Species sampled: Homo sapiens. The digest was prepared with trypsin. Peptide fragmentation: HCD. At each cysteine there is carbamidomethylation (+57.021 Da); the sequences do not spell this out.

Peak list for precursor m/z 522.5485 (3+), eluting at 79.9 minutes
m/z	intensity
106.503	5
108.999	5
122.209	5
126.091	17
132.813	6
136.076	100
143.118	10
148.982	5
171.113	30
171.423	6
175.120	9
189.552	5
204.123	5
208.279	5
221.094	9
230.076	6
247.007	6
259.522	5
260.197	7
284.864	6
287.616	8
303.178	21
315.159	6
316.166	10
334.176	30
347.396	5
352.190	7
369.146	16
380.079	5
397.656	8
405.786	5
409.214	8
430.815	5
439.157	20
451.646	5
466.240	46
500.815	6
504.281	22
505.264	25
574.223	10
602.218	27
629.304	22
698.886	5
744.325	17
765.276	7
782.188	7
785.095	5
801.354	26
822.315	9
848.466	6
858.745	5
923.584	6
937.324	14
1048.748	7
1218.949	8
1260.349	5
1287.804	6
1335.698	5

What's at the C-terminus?
The residue is arginine (R).

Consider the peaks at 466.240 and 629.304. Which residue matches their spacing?
The two peaks differ by 163.064; this matches tyrosine (Y), residue mass 163.063.

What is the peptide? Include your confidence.
- N[+0.9840]GHEYYGDYYQR (prob. 99%)

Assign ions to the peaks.
175.12 y1, 303.18 y2, 466.24 y3, 629.30 y4, 315.16 y4++, 744.33 y5, 801.35 y6, 439.16 b4, 602.22 b5, 765.28 b6, 822.32 b7, 937.32 b8, 574.22 a5, 221.09 int(YG), 136.08 imm Y